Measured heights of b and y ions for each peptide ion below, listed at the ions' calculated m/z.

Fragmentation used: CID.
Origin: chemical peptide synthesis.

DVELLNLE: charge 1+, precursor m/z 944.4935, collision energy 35
x=344.145 y=3 b3;
x=457.229 y=9 b4;
x=488.271 y=3 y4;
x=570.313 y=18 b5;
x=601.356 y=5 y5;
x=684.356 y=18 b6;
x=730.398 y=3 y6;
x=797.440 y=100 b7

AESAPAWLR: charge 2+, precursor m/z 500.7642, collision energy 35
x=175.119 y=11 y1;
x=201.087 y=35 b2;
x=288.203 y=19 y2;
x=321.690 y=8 y5²⁺;
x=359.156 y=22 b4;
x=400.724 y=16 y7²⁺;
x=456.209 y=4 b5;
x=465.246 y=4 y8²⁺;
x=474.282 y=9 y3;
x=527.246 y=2 b6;
x=545.319 y=2 y4;
x=642.372 y=100 y5;
x=713.409 y=17 y6;
x=800.441 y=89 y7;
x=826.409 y=4 b8

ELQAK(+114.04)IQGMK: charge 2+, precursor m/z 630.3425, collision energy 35
x=243.134 y=7 b2;
x=278.153 y=7 y2;
x=288.662 y=1 y5²⁺;
x=335.175 y=75 y3;
x=342.687 y=2 b5²⁺;
x=371.193 y=18 b3;
x=399.229 y=1 b6²⁺;
x=409.731 y=3 y6²⁺;
x=442.230 y=23 b4;
x=445.250 y=25 y7²⁺;
x=463.233 y=68 y4;
x=491.769 y=8 b8²⁺;
x=509.279 y=56 y8²⁺;
x=557.290 y=12 b9²⁺;
x=565.821 y=27 y9²⁺;
x=576.317 y=100 y5;
x=684.367 y=18 b5;
x=797.452 y=18 b6;
x=818.455 y=66 y6;
x=889.492 y=91 y7;
x=925.510 y=35 b7;
x=982.532 y=5 b8;
x=1017.551 y=19 y8;
x=1113.572 y=29 b9;
x=1130.635 y=7 y9

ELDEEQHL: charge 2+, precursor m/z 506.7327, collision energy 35
x=243.134 y=9 b2;
x=269.161 y=35 y2;
x=328.156 y=2 y5²⁺;
x=358.161 y=2 b3;
x=385.669 y=50 y6²⁺;
x=397.219 y=43 y3;
x=441.185 y=34 b7²⁺;
x=442.211 y=14 y7²⁺;
x=487.203 y=3 b4;
x=526.262 y=100 y4;
x=616.246 y=2 b5;
x=655.305 y=27 y5;
x=744.305 y=1 b6;
x=770.332 y=41 y6;
x=881.364 y=2 b7

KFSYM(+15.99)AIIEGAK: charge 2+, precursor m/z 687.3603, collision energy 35
x=275.171 y=3 y3;
x=276.171 y=47 b2;
x=315.695 y=3 y6²⁺;
x=351.213 y=2 y7²⁺;
x=424.731 y=4 y8²⁺;
x=429.215 y=3 b7²⁺;
x=506.263 y=2 y9²⁺;
x=517.298 y=4 y5;
x=526.266 y=2 b4;
x=549.779 y=64 y10²⁺;
x=550.278 y=7 b9²⁺;
x=578.789 y=6 b10²⁺;
x=614.308 y=27 b11²⁺;
x=623.313 y=10 y11²⁺;
x=630.382 y=100 y6;
x=673.301 y=8 b5;
x=701.419 y=4 y7;
x=744.339 y=20 b6;
x=848.455 y=5 y8;
x=857.423 y=7 b7;
x=970.507 y=14 b8;
x=1098.550 y=33 y10;
x=1099.549 y=10 b9;
x=1156.571 y=2 b10;
x=1227.608 y=20 b11;
x=1245.618 y=10 y11

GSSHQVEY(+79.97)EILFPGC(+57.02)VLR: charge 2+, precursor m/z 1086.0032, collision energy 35
x=497.210 y=3 b5;
x=596.279 y=5 b6;
x=604.324 y=2 y5;
x=605.742 y=1 b10²⁺;
x=701.376 y=100 y6;
x=725.321 y=3 b7;
x=837.902 y=1 y13²⁺;
x=848.445 y=47 y7;
x=901.931 y=1 y14²⁺;
x=942.405 y=1 b16²⁺;
x=961.529 y=17 y8;
x=968.351 y=5 b8;
x=970.460 y=5 y15²⁺;
x=998.947 y=2 b17²⁺;
x=1013.976 y=4 y16²⁺;
x=1074.613 y=7 y9;
x=1097.394 y=4 b9;
x=1203.655 y=6 y10;
x=1210.478 y=16 b10;
x=1323.562 y=35 b11;
x=1446.685 y=4 y11;
x=1470.630 y=61 b12;
x=1567.683 y=1 b13;
x=1575.728 y=4 y12;
x=1674.796 y=4 y13;
x=1996.887 y=2 b17

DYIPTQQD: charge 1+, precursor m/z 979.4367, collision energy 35
x=588.262 y=100 y5;
x=701.346 y=9 y6;
x=718.341 y=11 b6;
x=846.399 y=19 b7;
x=864.410 y=2 y7

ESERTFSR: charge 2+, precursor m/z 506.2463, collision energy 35
x=175.119 y=16 y1;
x=262.151 y=7 y2;
x=333.688 y=38 y5²⁺;
x=398.209 y=4 y6²⁺;
x=409.219 y=11 y3;
x=419.190 y=4 b7²⁺;
x=441.725 y=100 y7²⁺;
x=510.267 y=11 y4;
x=603.273 y=2 b5;
x=750.342 y=7 b6;
x=837.374 y=16 b7;
x=882.443 y=4 y7

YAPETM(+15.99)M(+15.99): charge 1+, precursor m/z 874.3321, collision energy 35
x=313.089 y=2 y2;
x=414.136 y=6 y3;
x=640.232 y=100 y5;
x=709.286 y=5 b6

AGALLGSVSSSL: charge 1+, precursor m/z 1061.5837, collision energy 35
x=313.187 y=5 b4;
x=393.198 y=5 y4;
x=426.271 y=17 b5;
x=483.293 y=14 b6;
x=492.266 y=5 y5;
x=570.325 y=29 b7;
x=579.298 y=12 y6;
x=636.320 y=48 y7;
x=669.393 y=100 b8;
x=749.404 y=69 y8;
x=756.425 y=50 b9;
x=843.457 y=50 b10;
x=862.488 y=36 y9;
x=930.489 y=76 b11;
x=933.525 y=14 y10;
x=990.547 y=5 y11

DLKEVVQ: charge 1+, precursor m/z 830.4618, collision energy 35
x=357.213 y=10 b3;
x=474.256 y=3 y4;
x=486.256 y=18 b4;
x=585.324 y=51 b5;
x=602.351 y=9 y5;
x=684.393 y=100 b6;
x=715.435 y=16 y6

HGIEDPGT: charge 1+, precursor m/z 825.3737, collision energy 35
x=274.140 y=3 y3;
x=308.172 y=3 b3;
x=437.214 y=7 b4;
x=552.241 y=100 b5;
x=631.293 y=1 y6;
x=688.315 y=2 y7;
x=706.315 y=5 b7

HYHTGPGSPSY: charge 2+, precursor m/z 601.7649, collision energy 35
x=182.081 y=2 y1;
x=269.113 y=13 y2;
x=301.130 y=14 b2;
x=366.166 y=100 y3;
x=375.670 y=1 b7²⁺;
x=419.186 y=8 b8²⁺;
x=438.188 y=6 b3;
x=453.198 y=9 y4;
x=467.712 y=9 b9²⁺;
x=510.219 y=2 y5;
x=511.228 y=54 b10²⁺;
x=533.235 y=4 y10²⁺;
x=539.236 y=10 b4;
x=596.258 y=2 b5;
x=607.272 y=4 y6;
x=664.294 y=20 y7;
x=693.310 y=3 b6;
x=750.332 y=10 b7;
x=765.341 y=15 y8;
x=837.364 y=88 b8;
x=902.400 y=10 y9;
x=934.417 y=2 b9;
x=1021.449 y=2 b10;
x=1065.464 y=9 y10